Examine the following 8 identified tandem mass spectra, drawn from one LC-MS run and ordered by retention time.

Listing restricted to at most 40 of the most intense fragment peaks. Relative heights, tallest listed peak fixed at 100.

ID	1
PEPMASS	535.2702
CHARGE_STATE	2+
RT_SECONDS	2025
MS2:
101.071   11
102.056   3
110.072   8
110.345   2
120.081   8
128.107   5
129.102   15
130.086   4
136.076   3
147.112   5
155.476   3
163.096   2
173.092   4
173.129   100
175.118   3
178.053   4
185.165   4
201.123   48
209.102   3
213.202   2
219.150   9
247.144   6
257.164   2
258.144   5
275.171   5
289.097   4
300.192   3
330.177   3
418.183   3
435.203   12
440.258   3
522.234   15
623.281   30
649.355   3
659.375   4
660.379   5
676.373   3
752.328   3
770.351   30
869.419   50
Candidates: {"TVVFTSC[Carbamidomethyl]QK": "almost certain, 99%"}
Molecular formula: C46H76N12O15S
Ion assignments:
immonium Q 101.071
immonium F 120.081
y1-H2O 129.102
y1-NH3 130.086
y1 147.112
a2 173.129
b2 201.123
VF-CO internal 219.150
VF internal 247.144
y2-NH3 258.144
y2 275.171
C[Carbamidomethyl]Q internal 289.097
b3 300.192
y3 435.203
y4 522.234
y5 623.281
y6 770.351
y7 869.419

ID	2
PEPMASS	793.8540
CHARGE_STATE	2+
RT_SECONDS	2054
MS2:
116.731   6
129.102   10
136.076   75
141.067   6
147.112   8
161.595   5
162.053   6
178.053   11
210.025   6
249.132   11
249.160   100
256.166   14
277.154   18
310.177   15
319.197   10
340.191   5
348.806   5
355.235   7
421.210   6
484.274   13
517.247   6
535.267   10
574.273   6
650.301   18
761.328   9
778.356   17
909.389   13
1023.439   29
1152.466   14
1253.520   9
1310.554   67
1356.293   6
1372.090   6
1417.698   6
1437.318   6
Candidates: {"YIGTENMQDSETAK": "almost certain, 99%"}
Molecular formula: C65H103N17O27S
Ion assignments:
y1-H2O 129.102
immonium Y 136.076
y1 147.112
a2 249.160
b2 277.154
y3 319.197
y5 535.267
y6 650.301
y7-NH3 761.328
y7 778.356
y8 909.389
y9 1023.439
y10 1152.466
y11 1253.520
y12 1310.554

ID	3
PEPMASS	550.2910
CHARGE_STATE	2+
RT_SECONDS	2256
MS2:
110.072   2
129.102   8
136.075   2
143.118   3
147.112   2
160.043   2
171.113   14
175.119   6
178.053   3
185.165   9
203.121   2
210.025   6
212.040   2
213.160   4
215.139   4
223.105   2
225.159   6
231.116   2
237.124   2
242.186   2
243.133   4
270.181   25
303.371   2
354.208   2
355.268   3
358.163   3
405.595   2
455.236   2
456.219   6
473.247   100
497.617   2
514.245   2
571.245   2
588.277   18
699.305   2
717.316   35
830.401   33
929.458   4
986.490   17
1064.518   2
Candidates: {"LGVIEDPSNR": "almost certain, 99%"}
Molecular formula: C46H78N14O17
Ion assignments:
a2 143.118
b2 171.113
y1 175.119
VI-CO internal 185.165
VI internal 213.160
IE-CO internal 215.139
a3 242.186
IE internal 243.133
b3 270.181
IED internal 358.163
y4-H2O 455.236
y4-NH3 456.219
y4 473.247
y5-NH3 571.245
y5 588.277
y6-H2O 699.305
y6 717.316
y7 830.401
y9 986.490

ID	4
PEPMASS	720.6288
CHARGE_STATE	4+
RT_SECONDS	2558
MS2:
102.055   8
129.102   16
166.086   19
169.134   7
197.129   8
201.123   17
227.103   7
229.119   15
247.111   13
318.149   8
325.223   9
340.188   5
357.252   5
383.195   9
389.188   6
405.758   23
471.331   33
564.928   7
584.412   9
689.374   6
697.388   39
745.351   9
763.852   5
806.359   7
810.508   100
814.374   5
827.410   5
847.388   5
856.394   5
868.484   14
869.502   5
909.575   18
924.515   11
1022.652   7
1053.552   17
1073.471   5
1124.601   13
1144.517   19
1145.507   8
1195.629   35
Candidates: {"VEQNEESKEAPVADTTEIVPEIPVKK": "highly likely, 90%"}
Molecular formula: C125H207N31O46
Ion assignments:
immonium E 102.055
y1-H2O 129.102
PV-CO internal 169.134
PV internal 197.129
a2 201.123
PE internal 227.103
b2 229.119
PVK internal 325.223
PEI internal 340.188
y3-NH3 357.252
PVAD internal 383.195
y7++ 405.758
y4 471.331
y5 584.412
b14++ 763.852
y7 810.508
b15++ 814.374
b16-NH3++ 856.394
y16++ 868.484
y8 909.575
y9 1022.652
b9 1073.471
b10 1144.517
Probable co-eluting peptide: VM[Oxidation]AAENIPENPLK, 2+, precursor 721.37. Ions: b2 247.111, b3 318.149, b4 389.188, y6 697.388, b7 745.351, y8 924.515, y9 1053.552, y10 1124.601, y11 1195.629

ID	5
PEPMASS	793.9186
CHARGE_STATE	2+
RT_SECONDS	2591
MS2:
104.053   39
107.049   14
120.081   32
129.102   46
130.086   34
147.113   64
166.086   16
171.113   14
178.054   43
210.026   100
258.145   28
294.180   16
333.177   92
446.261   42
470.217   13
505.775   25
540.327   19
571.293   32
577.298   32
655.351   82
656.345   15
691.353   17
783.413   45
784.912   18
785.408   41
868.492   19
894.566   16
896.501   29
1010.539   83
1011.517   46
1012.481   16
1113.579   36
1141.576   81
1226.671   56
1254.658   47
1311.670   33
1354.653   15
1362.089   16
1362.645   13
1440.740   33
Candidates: {"RGLNVDQLNMLGEK": "almost certain, 99%"}
Molecular formula: C66H115N21O22S
Ion assignments:
immonium M 104.053
y1-H2O 129.102
y1-NH3 130.086
y1 147.113
GL internal 171.113
y2-H2O 258.145
y3 333.177
y4 446.261
b9++ 505.775
b5 540.327
b10++ 571.293
y5 577.298
b6 655.351
b12++ 656.345
y6 691.353
b7 783.413
p-H2O++ 784.912
p-NH3++ 785.408
b8 896.501
b9 1010.539
a10 1113.579
b10 1141.576
a11 1226.671
b11 1254.658
b12 1311.670
b13 1440.740

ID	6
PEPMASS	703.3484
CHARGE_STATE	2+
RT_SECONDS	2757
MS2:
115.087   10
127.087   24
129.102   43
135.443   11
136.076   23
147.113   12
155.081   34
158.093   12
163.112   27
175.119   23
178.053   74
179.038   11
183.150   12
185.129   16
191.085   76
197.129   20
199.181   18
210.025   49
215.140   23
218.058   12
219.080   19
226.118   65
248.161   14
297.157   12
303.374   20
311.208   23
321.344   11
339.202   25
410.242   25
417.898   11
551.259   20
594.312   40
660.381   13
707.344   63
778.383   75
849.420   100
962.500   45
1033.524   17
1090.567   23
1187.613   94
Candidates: {"M[Oxidation]APGALAAGVFNDR": "almost certain, 99%"}
Molecular formula: C60H96N18O19S
Ion assignments:
b2-CH4SO 155.081
y1-NH3 158.093
y1 175.119
AL internal 185.129
a2 191.085
b2 219.080
APG internal 226.118
APGA internal 297.157
PGAL internal 339.202
PGALA internal 410.242
y4 551.259
y12++ 594.312
y6 707.344
y7 778.383
y8 849.420
y9 962.500
y10 1033.524
y11 1090.567
y12 1187.613

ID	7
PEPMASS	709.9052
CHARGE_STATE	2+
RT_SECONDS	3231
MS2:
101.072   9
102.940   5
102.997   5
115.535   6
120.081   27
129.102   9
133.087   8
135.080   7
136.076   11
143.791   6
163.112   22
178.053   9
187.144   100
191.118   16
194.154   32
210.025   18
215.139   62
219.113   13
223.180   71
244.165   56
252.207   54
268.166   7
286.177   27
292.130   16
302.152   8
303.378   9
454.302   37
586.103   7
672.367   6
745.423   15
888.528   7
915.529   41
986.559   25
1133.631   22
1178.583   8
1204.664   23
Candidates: {"TLAFAGLYQPIPK": "almost certain, 99%"}
Molecular formula: C69H107N15O17
Ion assignments:
immonium Q 101.072
immonium F 120.081
y1-H2O 129.102
immonium Y 136.076
a2 187.144
AF-CO internal 191.118
b2 215.139
AF internal 219.113
y2 244.165
b3-H2O 268.166
b3 286.177
YQ internal 292.130
y4 454.302
y6 745.423
y8 915.529
y9 986.559
y10 1133.631
y11 1204.664

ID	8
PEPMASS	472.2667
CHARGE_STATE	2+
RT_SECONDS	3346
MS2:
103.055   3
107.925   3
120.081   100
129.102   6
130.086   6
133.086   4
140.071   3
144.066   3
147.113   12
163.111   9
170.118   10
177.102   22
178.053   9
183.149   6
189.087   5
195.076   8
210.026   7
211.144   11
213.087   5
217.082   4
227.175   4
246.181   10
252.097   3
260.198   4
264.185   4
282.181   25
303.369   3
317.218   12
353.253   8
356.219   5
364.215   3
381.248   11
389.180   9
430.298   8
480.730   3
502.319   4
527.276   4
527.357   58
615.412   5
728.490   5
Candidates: {"[Gln->pyro-Glu]-QTGFPLAVK": "almost certain, 99%"}
Molecular formula: C45H70N10O12
Ion assignments:
immonium F 120.081
y1-H2O 129.102
y1-NH3 130.086
y1 147.113
PL-CO internal 183.149
b2-H2O 195.076
PL internal 211.144
b2 213.087
y2 246.181
b3-H2O 252.097
y5++ 264.185
PLA internal 282.181
y3 317.218
PLAV internal 381.248
y4 430.298
y5 527.357

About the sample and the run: Proteins were cut into peptides with trypsin. Acquisition: HCD on Q Exactive.